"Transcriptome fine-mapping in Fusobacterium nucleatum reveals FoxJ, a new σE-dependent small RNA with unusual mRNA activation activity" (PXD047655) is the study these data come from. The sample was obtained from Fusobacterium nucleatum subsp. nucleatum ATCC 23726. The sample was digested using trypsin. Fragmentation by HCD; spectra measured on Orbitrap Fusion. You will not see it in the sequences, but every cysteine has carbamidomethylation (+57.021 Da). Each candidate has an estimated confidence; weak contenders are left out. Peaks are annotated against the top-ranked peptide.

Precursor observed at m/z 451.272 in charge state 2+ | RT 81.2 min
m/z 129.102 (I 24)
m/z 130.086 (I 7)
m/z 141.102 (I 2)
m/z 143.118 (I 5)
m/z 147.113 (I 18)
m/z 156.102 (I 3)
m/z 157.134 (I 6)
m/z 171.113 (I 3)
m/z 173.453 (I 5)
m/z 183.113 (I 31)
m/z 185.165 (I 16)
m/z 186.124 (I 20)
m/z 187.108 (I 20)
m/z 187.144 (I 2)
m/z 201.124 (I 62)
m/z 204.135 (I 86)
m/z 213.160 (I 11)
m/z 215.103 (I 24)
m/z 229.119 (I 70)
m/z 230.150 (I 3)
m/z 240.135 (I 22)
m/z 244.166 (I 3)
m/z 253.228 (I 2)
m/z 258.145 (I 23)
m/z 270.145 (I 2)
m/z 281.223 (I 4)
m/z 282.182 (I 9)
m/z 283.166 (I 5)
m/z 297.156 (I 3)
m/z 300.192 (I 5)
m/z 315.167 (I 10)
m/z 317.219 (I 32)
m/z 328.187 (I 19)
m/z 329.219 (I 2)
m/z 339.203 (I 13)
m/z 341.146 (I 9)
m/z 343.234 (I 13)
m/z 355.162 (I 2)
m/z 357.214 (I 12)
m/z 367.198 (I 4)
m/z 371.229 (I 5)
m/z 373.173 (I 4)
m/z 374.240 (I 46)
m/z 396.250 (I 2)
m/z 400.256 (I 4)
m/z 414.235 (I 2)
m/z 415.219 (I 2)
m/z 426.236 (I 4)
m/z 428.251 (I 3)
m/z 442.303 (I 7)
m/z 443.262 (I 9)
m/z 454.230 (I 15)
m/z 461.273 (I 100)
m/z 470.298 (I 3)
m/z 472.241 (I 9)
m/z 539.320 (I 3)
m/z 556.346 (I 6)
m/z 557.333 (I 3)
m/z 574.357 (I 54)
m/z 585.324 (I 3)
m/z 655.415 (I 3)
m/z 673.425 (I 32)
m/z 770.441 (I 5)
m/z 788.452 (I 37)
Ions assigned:
y1 +K	147.113
y2 +G	204.135
y3 +L	317.219
y4 +G	374.240
y5 +S	461.273
y6 +L	574.357
y7 +V	673.425
y8 +D	788.452
b2 +ID	229.119
b3 +V	328.187
b6 +LSG	585.324
y1-18	129.102
y1-17	130.086
y2-18	186.124
y2-17	187.108
y4-17	357.214
y5-18	443.262
y6-18	556.346
y6-17	557.333
y7-18	655.415
y8-18	770.441
a2	201.124
a3	300.192
internal-GL-28	143.118
internal-GL	171.113
internal-VL-28	185.165
internal-VL	213.160
internal-DV	215.103
internal-LSG-18	240.135
internal-LSG	258.145
internal-SGLG	315.167
internal-LSGL	371.229
internal-DVLS	415.219
Shortlist:
1) IDVLSGLGK: 0.99
Modifications: none; Theoretical neutral mass: 900.5280 Da; Intensity explained: 81%; Source protein: Adenylosuccinate synthetase (purA, O68581); Organism: Fusobacterium nucleatum; Measured neutral mass: 900.529 Da; Stretches of unproven order: none